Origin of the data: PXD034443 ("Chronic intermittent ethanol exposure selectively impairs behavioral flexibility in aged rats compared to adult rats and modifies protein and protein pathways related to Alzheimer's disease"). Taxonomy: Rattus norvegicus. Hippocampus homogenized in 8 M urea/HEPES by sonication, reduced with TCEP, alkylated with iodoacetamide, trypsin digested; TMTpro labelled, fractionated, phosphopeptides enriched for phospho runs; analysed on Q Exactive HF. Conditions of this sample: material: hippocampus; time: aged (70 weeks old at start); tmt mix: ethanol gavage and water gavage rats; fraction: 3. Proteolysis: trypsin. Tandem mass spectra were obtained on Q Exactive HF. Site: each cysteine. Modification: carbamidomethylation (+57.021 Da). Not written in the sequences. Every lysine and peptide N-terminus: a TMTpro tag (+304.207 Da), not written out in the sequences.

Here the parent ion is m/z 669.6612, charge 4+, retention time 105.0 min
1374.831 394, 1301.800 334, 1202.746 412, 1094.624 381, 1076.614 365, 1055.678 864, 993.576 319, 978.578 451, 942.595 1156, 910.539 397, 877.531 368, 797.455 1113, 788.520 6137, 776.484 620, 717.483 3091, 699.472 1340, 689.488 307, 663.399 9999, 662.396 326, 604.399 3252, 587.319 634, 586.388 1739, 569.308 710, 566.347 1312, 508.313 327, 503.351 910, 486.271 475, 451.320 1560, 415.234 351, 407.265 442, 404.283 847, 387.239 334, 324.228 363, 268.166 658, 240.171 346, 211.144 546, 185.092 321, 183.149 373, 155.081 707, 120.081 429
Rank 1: VVTIAPGLFATPLLTTLPDK (prob. 0.99)
Mods: only the fixed ones; Error: -0.5 ppm; Share of listed intensity explained: 88%; Cleavages seen: 15 of 19; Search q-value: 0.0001; Protein match: 3-hydroxyacyl-CoA dehydrogenase type-2 (Hsd17b10, O70351); Location: 193-212
Fragment matches:
- 663.399: y3
- 788.520: b5
- 604.399: b3
- 717.483: b4
- 586.388: b3-18
- 451.320: y1
- 699.472: b4-18
- 566.347: y2
- 942.595: b7
- 503.351: b2
- 1055.678: b8
- 404.283: b1
- 155.081: int PG
- 268.166: int PGL
- 587.319: int PGLFAT
- 776.484: y4
- 211.144: int PL
- 486.271: int PGLFA
- 978.578: y6
- 120.081: immonium F
- 1202.746: b9
- 1374.831: b11
- 183.149: int PL-28
- 877.531: y5
- 324.228: int PLL
- 415.234: int PGLF
- 1301.800: y9
- 689.488: a4